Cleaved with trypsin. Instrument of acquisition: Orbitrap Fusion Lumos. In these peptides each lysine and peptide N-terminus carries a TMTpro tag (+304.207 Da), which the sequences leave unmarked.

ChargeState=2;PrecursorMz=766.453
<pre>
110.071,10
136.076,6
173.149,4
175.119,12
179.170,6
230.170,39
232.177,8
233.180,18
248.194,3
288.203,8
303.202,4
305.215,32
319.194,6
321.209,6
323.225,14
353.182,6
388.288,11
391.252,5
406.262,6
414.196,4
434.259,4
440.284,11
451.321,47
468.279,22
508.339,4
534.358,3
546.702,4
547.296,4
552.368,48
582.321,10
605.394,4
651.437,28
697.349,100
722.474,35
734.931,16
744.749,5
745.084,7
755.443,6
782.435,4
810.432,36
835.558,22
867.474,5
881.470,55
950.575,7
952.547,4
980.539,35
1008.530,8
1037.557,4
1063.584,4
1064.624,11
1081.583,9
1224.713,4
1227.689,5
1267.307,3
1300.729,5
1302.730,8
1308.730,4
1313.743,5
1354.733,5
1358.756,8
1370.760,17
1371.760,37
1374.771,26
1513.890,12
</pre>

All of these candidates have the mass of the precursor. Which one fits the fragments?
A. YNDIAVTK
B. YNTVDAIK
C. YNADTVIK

Answer: A
The b and y ions that match come to 13 for A, 7 for B and 7 for C.

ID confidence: confident, 99%
Peaks accounted for:
- y1, 451.321
- y2, 552.368
- y3, 651.437
- y4, 722.474
- y5, 835.558
- y7, 1064.624
- b1, 468.279
- b2, 582.321
- b3, 697.349
- b4, 810.432
- b5, 881.470
- b6, 980.539
- b7, 1081.583
- y2-H2O, 534.358
- b7-H2O, 1063.584
- a1, 440.284
- a4, 782.435
- a6, 952.547
- NDIA internal, 414.196
- Imm-Y, 136.076
- tag ion, 305.215